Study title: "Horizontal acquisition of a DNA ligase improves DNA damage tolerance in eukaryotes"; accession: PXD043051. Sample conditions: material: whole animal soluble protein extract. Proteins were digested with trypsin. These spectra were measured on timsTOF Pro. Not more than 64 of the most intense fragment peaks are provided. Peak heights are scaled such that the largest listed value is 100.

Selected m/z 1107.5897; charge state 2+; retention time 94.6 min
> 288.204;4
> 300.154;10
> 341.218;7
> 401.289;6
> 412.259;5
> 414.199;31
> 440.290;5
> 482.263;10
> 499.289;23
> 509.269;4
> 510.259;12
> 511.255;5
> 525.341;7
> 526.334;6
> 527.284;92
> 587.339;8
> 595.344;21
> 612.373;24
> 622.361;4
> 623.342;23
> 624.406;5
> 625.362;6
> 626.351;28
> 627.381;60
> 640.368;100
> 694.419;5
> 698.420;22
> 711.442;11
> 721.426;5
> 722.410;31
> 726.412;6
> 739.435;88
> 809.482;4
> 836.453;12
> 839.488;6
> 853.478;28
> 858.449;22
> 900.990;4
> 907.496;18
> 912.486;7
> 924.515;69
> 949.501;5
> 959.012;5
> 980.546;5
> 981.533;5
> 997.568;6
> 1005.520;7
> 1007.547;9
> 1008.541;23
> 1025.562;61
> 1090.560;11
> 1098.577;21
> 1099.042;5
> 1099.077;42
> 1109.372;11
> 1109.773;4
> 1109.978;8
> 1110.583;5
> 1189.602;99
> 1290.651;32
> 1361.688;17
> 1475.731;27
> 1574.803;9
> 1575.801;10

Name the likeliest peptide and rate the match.
DAINLLVNATPSFC[Carbamidomethyl]APEILR (high, 99%)

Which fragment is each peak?
288.204 = y2 +LR | 401.289 = y3 +I | 627.381 = y5 +PE | 698.420 = y6 +A | 858.449 = y7 +C[Carbamidomethyl] | 1005.520 = y8 +F | 1189.602 = y10 +PS | 1290.651 = y11 +T | 1361.688 = y12 +A | 1475.731 = y13 +N | 1574.803 = y14 +V | 900.990 = y16++ +LL | 300.154 = b3 +DAI | 414.199 = b4 +N | 527.284 = b5 +L | 640.368 = b6 +L | 739.435 = b7 +V | 853.478 = b8 +N | 924.515 = b9 +A | 1025.562 = b10 +T | 949.501 = y17-NH3++ | 509.269 = b5-H2O | 510.259 = b5-NH3 | 622.361 = b6-H2O | 623.342 = b6-NH3 | 721.426 = b7-H2O | 722.410 = b7-NH3 | 836.453 = b8-NH3 | 907.496 = b9-NH3 | 1007.547 = b10-H2O | 1008.541 = b10-NH3 | 499.289 = a5 | 612.373 = a6 | 711.442 = a7 | 997.568 = a10 | 1098.577 = precursor-H2O++ | 1099.077 = precursor-NH3++ | 341.218 = internal INL | 440.290 = internal NLLV | 1575.801 = y14 isotope